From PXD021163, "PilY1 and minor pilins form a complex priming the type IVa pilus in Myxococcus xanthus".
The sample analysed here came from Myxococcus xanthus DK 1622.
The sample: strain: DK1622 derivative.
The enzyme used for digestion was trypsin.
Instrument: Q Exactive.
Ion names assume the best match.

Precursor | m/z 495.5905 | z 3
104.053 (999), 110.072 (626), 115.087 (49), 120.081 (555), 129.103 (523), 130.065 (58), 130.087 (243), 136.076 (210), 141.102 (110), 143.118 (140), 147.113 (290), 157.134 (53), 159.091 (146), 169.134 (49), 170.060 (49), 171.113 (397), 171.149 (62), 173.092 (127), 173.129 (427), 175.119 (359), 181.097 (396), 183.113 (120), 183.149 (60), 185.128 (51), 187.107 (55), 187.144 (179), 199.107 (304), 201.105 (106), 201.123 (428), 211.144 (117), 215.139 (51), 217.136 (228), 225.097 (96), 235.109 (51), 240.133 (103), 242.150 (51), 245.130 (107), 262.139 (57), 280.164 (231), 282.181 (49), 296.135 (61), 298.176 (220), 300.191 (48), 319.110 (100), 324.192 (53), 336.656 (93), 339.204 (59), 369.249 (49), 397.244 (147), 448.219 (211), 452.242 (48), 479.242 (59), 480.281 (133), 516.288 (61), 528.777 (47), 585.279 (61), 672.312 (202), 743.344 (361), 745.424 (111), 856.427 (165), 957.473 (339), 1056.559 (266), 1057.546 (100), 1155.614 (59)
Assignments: 104.053 M immonium | 110.072 H immonium | 129.103 y1-H2O | 743.344 y6 | 957.473 y8 | 147.113 y1 | 1056.559 y9 | 130.087 y1-NH3 | 280.164 PTV-H2O internal | 298.176 PTV internal | 448.219 y3 | 672.312 y5 | 856.427 y7 | 397.244 PTVV internal | 159.091 W immonium | 201.105 a2 | 336.656 y5++ | 296.135 ASH internal | 585.279 y4 | 1155.614 y10 | 479.242 y8++ | 262.139 y2 | 282.181 TVV-H2O internal | 300.191 TVV internal | 528.777 y9++
Putative IDs:
  MPTVVTIASHWDK, probability 0.99
Modified residues: none
Error: +0.2 ppm
Matched intensity: 49%
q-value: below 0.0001
Residues whose order the peaks leave open: M1-T3